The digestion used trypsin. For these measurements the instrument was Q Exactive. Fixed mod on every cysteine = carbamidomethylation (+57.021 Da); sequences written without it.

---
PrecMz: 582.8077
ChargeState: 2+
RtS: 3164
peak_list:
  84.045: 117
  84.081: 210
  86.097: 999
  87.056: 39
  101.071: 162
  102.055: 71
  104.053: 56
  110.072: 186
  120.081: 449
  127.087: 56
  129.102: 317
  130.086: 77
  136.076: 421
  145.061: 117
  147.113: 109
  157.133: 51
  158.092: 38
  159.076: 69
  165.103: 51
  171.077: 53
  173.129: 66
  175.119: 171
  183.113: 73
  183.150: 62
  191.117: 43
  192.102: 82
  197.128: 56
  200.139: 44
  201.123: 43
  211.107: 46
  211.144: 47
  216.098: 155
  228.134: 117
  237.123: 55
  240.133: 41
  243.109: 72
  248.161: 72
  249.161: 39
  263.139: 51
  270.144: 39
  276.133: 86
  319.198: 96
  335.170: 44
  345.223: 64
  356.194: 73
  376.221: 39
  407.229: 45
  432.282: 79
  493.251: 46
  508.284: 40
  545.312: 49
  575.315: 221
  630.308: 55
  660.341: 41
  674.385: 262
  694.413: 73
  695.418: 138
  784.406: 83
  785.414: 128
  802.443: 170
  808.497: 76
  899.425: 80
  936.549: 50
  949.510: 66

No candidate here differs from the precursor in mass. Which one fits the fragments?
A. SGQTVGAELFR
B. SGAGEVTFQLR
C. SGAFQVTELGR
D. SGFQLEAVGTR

SGAFQVTELGR, labeled C.

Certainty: probable
Ion assignments: 86.097 imm. L/I | 120.081 imm. F | 674.385 y6 | 575.315 y5 | 175.119 y1 | 802.443 y7 | 101.071 imm. Q | 216.098 b3 | 785.414 y7-NH3 | 145.061 b2 | 84.045 imm. E-H2O | 276.133 internal GAF | 102.055 imm. E | 949.510 y8 | 345.223 y3 | 158.092 y1-NH3
Probably co-isolated: INQIYVIATK/2 at m/z 581.85, with 147.113 y1 | 228.134 b2 | 248.161 y2 | 319.198 y3 | 356.194 b3 | 432.282 y4 | 694.413 y6